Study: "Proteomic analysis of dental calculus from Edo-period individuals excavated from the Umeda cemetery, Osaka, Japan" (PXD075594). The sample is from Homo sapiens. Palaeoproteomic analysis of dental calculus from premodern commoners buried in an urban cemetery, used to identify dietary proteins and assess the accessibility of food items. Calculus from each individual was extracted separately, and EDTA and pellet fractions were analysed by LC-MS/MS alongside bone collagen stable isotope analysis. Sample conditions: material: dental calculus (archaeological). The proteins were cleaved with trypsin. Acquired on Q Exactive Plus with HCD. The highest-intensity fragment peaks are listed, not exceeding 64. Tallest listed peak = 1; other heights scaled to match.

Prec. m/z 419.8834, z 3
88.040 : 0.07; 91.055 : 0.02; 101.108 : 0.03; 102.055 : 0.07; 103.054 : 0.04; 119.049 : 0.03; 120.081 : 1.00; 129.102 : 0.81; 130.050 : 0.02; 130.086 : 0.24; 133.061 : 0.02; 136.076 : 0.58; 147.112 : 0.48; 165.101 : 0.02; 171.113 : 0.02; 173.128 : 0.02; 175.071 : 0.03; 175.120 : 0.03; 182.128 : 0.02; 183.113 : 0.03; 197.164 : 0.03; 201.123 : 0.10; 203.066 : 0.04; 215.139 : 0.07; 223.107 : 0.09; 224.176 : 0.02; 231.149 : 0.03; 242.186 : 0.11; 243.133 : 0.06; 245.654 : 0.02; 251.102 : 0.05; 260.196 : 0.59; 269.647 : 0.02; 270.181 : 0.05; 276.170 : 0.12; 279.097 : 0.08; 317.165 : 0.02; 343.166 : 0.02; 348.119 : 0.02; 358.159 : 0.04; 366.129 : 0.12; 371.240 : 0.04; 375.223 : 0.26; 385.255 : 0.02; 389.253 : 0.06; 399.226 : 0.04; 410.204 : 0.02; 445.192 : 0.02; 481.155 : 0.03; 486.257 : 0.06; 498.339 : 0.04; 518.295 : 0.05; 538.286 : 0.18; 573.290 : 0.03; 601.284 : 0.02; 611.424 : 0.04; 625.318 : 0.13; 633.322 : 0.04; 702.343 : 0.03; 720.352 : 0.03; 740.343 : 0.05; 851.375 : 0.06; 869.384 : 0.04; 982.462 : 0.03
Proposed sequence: FKLEDSYDLK, almost certain
Mods: none
Theoretical neutral mass: 1256.6289 Da
Error: -0.4 ppm
Matched intensity: 88%
Backbone bonds with an ion: 8 of 9
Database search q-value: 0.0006
Source protein: Serpin B10 (SERPINB10, P48595)
Annotated peaks: immonium F 120.081, y(1)-H2O 129.102, y(2) 260.196, immonium Y 136.076, y(1) 147.112, y(3) 375.223, y(1)-NH3 130.086, y(4) 538.286, y(5) 625.318, b(2) 276.170, int. DSY 366.129, y(2)-H2O 242.186, int. SY-CO 223.107, int. YD 279.097, immonium D 88.040, immonium E 102.055, int. LE-CO 215.139, y(7)-H2O 851.375, b(3) 389.253, int. LE 243.133, int. KLED 486.257, y(6) 740.343, b(4) 518.295, int. SY 251.102, int. DS 203.066, b(3)-H2O 371.240, y(7) 869.384, b(5) 633.322, int. LED 358.159, b(6) 720.352, int. DS-CO 175.071, immonium K 101.108, int. DSYD 481.155, y(8) 982.462, b(6)-H2O 702.343, int. DSY-H2O 348.119, y(4) 2+ 269.647, b(5) 2+ 317.165, int. LEDS 445.192